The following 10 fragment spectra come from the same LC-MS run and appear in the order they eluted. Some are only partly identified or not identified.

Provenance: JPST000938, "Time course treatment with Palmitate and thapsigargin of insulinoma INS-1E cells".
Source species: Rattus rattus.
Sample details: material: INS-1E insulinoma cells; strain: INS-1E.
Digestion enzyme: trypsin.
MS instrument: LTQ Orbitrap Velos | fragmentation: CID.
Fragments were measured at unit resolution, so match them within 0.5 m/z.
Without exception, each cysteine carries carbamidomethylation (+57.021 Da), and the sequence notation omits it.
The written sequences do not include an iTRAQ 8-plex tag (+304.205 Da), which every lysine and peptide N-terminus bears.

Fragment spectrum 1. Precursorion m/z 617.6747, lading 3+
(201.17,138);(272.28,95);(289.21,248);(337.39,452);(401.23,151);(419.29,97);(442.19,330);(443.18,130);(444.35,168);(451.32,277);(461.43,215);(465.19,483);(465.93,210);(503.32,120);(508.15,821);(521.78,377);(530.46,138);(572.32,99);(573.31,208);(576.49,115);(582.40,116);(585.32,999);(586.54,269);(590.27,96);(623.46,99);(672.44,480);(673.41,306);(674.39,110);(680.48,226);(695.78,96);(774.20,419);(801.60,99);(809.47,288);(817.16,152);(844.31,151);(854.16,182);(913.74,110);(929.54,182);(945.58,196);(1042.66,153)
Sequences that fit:
1. RPDQQLQ(+0.98)GDGK	near certain
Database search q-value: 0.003
What each peak is:
| m/z | ion |
|---|---|
| 337.39 | b_3^2 |
| 401.23 | b_4^2 |
| 451.32 | y_1 |
| 461.43 | b_1 |
| 465.19 | b_5^2 |
| 521.78 | b_6^2 |
| 530.46 | a_2 |
| 590.27 | y_8^2 |
| 623.46 | y_3 |
| 672.44 | b_9^2 |
| 680.48 | y_4 |
| 695.78 | y_10^2 |
| 801.60 | b_4 |
| 809.47 | y_5 |
| 929.54 | b_5 |
| 1042.66 | b_6 |

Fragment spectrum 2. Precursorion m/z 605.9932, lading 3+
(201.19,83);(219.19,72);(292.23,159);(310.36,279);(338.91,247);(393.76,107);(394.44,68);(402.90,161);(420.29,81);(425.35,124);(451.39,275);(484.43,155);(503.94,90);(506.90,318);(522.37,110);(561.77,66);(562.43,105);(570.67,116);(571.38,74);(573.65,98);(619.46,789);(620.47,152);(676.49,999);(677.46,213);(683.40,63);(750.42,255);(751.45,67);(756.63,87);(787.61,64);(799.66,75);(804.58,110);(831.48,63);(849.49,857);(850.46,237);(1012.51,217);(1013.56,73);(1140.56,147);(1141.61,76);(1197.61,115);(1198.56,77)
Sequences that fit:
1. N(+0.98)GSGEVYQGPAK	very likely
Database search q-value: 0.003
What each peak is:
| m/z | ion |
|---|---|
| 310.36 | y_3^2 |
| 338.91 | y_4^2 |
| 402.90 | y_5^2 |
| 420.29 | b_1 |
| 425.35 | b_6^2 |
| 451.39 | y_1 |
| 484.43 | y_6^2 |
| 506.90 | b_7^2 |
| 522.37 | y_2 |
| 561.77 | b_8-H2O^2 |
| 570.67 | b_8^2 |
| 619.46 | y_3 |
| 620.47 | y_3+i |
| 676.49 | y_4 |
| 677.46 | y_4+i |
| 683.40 | b_11^2 |
| 750.42 | b_5 |
| 751.45 | b_5+i |
| 787.61 | y_5-NH3 |
| 804.58 | y_5 |
| 831.48 | b_6-H2O |
| 849.49 | b_6 |
| 850.46 | b_6+i |
| 1012.51 | b_7 |
| 1013.56 | b_7+i |
| 1140.56 | b_8 |
| 1141.61 | b_8+i |
| 1197.61 | b_9 |
| 1198.56 | b_9+i |

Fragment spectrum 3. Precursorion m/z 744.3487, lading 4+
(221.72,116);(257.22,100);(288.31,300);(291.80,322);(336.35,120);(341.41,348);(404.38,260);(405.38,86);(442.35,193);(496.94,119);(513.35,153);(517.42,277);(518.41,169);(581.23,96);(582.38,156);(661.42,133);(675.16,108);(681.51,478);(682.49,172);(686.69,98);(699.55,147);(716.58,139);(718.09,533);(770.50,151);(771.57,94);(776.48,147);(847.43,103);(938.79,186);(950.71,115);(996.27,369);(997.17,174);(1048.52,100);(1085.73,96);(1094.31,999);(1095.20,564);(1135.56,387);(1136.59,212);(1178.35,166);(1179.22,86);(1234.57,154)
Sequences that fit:
1. HACVP(+15.99)VDFEEVHVSSNADEEDIR	toss-up
2. HACVPVDFEEVH(+15.99)VSSNADEEDIR	long shot
3. H(+15.99)ACVPVDFEEVHVSSNADEEDIR	long shot
What each peak is for the leading candidate:
| m/z | ion |
|---|---|
| 221.72 | b_1^2 |
| 257.22 | b_2^2 |
| 288.31 | y_2 |
| 442.35 | b_1 |
| 513.35 | b_2 |
| 581.23 | b_12^3 |
| 661.42 | y_5 |
| 686.69 | y_12^2 |
| 776.48 | y_6 |
| 847.43 | y_7 |
| 938.79 | y_16^2 |
| 996.27 | y_17^2 |
| 1048.52 | y_9 |
| 1135.56 | y_10 |
| 1136.59 | y_10+i |
| 1234.57 | y_11 |

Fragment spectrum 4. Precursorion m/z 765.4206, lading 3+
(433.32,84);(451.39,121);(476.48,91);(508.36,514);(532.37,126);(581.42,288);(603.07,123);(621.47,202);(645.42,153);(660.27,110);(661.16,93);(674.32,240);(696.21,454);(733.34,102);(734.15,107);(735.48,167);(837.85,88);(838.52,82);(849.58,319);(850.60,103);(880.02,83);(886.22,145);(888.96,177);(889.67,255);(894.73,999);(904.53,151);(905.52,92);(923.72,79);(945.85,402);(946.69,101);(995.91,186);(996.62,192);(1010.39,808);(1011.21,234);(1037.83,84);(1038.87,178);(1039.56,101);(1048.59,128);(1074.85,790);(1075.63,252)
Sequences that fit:
1. LKTPGVDAPSW(+15.99)LEEQ	long shot
2. LKTPGVDAP(+15.99)SWLEEQ	long shot
What each peak is for the leading candidate:
| m/z | ion |
|---|---|
| 476.48 | b_3^2 |
| 603.07 | b_6^2 |
| 660.27 | b_7^2 |
| 696.21 | b_8^2 |
| 735.48 | b_9-H2O^2 |
| 880.02 | b_11-H2O^2 |
| 888.96 | b_11^2 |
| 904.53 | y_7 |
| 905.52 | y_7+i |
| 923.72 | a_3 |
| 945.85 | b_12^2 |
| 1010.39 | b_13^2 |
| 1048.59 | b_4 |
| 1074.85 | b_14^2 |

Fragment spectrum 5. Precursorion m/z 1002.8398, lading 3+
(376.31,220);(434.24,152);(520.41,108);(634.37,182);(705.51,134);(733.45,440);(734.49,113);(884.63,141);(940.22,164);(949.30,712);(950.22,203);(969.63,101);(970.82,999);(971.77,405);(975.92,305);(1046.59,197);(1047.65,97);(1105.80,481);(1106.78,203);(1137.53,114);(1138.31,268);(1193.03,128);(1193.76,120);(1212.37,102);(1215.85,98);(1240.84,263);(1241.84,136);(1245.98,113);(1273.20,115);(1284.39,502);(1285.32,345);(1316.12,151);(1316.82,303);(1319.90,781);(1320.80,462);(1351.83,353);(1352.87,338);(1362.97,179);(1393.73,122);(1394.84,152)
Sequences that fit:
1. ASGGGVPTDEEQATGLEREIM(+15.99)IAAQR	very likely
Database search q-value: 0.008
Specificity: one end was not made by the enzyme
What each peak is:
| m/z | ion |
|---|---|
| 376.31 | b_1 |
| 520.41 | b_3 |
| 634.37 | b_5 |
| 705.51 | y_6 |
| 733.45 | b_6 |
| 734.49 | b_6+i |
| 1046.59 | b_9 |
| 1047.65 | b_9+i |
| 1137.53 | y_20^2 |
| 1215.85 | y_22^2 |
| 1316.12 | y_25^2 |

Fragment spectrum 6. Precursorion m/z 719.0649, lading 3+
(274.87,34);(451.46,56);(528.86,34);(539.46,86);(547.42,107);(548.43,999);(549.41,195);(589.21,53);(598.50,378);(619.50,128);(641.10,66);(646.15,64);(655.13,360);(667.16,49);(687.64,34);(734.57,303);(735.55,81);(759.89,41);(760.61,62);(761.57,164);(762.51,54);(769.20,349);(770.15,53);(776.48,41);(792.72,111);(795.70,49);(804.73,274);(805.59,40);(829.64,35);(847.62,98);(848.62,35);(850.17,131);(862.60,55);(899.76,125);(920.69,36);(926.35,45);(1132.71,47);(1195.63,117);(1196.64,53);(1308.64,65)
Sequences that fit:
1. NQTLTDW(+31.99)LLDAPK	very likely
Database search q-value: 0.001
What each peak is:
| m/z | ion |
|---|---|
| 274.87 | y_2^2 |
| 451.46 | y_1 |
| 547.42 | b_2 |
| 548.43 | y_2 |
| 549.41 | y_2+i |
| 598.50 | b_7^2 |
| 619.50 | y_3 |
| 646.15 | b_8-H2O^2 |
| 655.13 | b_8^2 |
| 734.57 | y_4 |
| 735.55 | y_4+i |
| 759.89 | b_10-H2O^2 |
| 761.57 | b_4 |
| 762.51 | b_4+i |
| 769.20 | b_10^2 |
| 795.70 | b_11-H2O^2 |
| 804.73 | b_11^2 |
| 829.64 | y_5-H2O |
| 847.62 | y_5 |
| 848.62 | y_5+i |
| 862.60 | b_5 |
| 1195.63 | b_7 |
| 1196.64 | b_7+i |
| 1308.64 | b_8 |

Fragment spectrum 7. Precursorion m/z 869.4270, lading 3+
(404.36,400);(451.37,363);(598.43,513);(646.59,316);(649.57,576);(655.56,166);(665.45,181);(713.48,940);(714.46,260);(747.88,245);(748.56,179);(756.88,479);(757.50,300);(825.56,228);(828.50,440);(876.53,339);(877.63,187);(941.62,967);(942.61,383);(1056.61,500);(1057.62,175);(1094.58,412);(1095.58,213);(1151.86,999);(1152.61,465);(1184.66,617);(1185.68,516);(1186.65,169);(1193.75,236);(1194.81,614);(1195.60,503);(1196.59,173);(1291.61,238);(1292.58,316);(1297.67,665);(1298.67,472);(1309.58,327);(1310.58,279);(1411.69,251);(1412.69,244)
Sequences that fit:
1. VTCYIDQLNTW(+31.99)YDM(+15.99)K	very likely
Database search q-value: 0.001
What each peak is:
| m/z | ion |
|---|---|
| 404.36 | b_1 |
| 451.37 | y_1 |
| 598.43 | y_2 |
| 649.57 | b_8^2 |
| 655.56 | y_7^2 |
| 665.45 | b_3 |
| 713.48 | y_3 |
| 714.46 | y_3+i |
| 747.88 | b_10-H2O^2 |
| 756.88 | b_10^2 |
| 828.50 | b_4 |
| 876.53 | y_4 |
| 877.63 | y_4+i |
| 941.62 | b_5 |
| 942.61 | b_5+i |
| 1056.61 | b_6 |
| 1057.62 | b_6+i |
| 1094.58 | y_5 |
| 1095.58 | y_5+i |
| 1184.66 | b_7 |
| 1185.68 | b_7+i |
| 1195.60 | y_6 |
| 1196.59 | y_6+i |
| 1297.67 | b_8 |
| 1298.67 | b_8+i |
| 1309.58 | y_7 |
| 1310.58 | y_7+i |
| 1411.69 | b_9 |
| 1412.69 | b_9+i |

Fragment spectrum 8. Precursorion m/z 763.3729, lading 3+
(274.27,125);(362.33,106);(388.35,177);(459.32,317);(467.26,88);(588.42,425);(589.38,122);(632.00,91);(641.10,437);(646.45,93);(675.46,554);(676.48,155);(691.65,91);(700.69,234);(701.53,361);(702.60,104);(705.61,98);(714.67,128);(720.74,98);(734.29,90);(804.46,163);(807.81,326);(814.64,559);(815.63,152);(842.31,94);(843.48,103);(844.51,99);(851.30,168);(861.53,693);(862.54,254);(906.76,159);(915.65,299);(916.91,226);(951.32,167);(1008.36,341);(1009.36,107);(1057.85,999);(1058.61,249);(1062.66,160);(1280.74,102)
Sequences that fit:
1. GPELLTM(+15.99)W(+31.99)FGESEANVR	very likely
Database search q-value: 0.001
What each peak is:
| m/z | ion |
|---|---|
| 274.27 | y_2 |
| 362.33 | b_1 |
| 388.35 | y_3 |
| 459.32 | y_4 |
| 588.42 | y_5 or b_3 |
| 632.00 | b_8-H2O^2 |
| 641.10 | b_8^2 |
| 675.46 | y_6 |
| 676.48 | y_6+i |
| 701.53 | b_4 |
| 702.60 | b_4+i |
| 705.61 | b_9-H2O^2 |
| 714.67 | b_9^2 |
| 804.46 | y_7 |
| 807.81 | b_11^2 |
| 814.64 | b_5 |
| 815.63 | b_5+i |
| 843.48 | y_8-H2O |
| 851.30 | y_14^2 or b_12^2 |
| 861.53 | y_8 |
| 862.54 | y_8+i |
| 906.76 | b_13-H2O^2 or y_15-H2O^2 |
| 951.32 | b_14^2 |
| 1008.36 | b_15^2 |
| 1057.85 | b_16^2 |
| 1062.66 | b_7 |
| 1280.74 | b_8 |

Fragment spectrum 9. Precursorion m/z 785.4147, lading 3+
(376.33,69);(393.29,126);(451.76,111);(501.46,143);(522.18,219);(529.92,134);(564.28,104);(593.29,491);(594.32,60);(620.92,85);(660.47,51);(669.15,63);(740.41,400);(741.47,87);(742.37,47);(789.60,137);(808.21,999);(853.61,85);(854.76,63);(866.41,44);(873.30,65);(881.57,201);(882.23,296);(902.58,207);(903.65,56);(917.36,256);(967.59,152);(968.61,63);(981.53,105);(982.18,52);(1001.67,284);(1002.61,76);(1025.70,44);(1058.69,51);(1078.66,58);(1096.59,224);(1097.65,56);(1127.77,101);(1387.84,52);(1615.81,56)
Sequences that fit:
1. ANAVELVGSLENIFAEW(+31.99)R	very likely
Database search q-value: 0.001
What each peak is:
| m/z | ion |
|---|---|
| 376.33 | b_1 |
| 393.29 | y_2 |
| 451.76 | b_6^2 |
| 501.46 | b_7^2 |
| 522.18 | y_3 |
| 529.92 | b_8^2 |
| 564.28 | b_9-H2O^2 |
| 593.29 | y_4 |
| 594.32 | y_4+i |
| 620.92 | b_10-H2O^2 |
| 660.47 | b_4 |
| 740.41 | y_5 |
| 741.47 | y_5+i |
| 789.60 | b_5 |
| 808.21 | b_13^2 |
| 853.61 | y_6 |
| 881.57 | b_14^2 |
| 902.58 | b_6 |
| 903.65 | b_6+i |
| 917.36 | b_15^2 |
| 967.59 | y_7 |
| 968.61 | y_7+i |
| 1001.67 | b_7 |
| 1002.61 | b_7+i |
| 1058.69 | b_8 |
| 1078.66 | y_8-H2O |
| 1096.59 | y_8 |
| 1097.65 | y_8+i |
| 1127.77 | b_9-H2O |
| 1387.84 | b_11 |

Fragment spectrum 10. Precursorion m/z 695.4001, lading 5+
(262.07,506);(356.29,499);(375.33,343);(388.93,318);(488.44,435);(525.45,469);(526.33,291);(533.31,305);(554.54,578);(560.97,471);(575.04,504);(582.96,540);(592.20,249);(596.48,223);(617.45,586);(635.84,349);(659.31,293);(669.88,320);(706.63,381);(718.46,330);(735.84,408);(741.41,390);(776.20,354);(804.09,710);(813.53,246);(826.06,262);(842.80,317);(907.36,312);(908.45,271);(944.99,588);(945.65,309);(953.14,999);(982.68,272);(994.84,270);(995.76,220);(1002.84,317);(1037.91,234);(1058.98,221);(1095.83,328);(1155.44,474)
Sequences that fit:
1. LAQKVP(+15.99)TANLEDVLPLAEDLTEILSR	toss-up
2. LAQKVPTANLEDVLP(+15.99)LAEDLTEILSR	long shot
What each peak is for the leading candidate:
| m/z | ion |
|---|---|
| 262.07 | y_2 |
| 375.33 | y_3 |
| 488.44 | y_4 |
| 525.45 | b_4^2 |
| 575.04 | b_5^2 |
| 617.45 | y_5 or b_3 |
| 718.46 | y_6 |
| 735.84 | y_13^2 |
| 813.53 | y_7-H2O |
| 842.80 | y_15^2 |
| 907.36 | y_16^2 |
| 953.14 | b_12^2 or y_23^3 |
| 1002.84 | b_13^2 |
| 1058.98 | b_14^2 |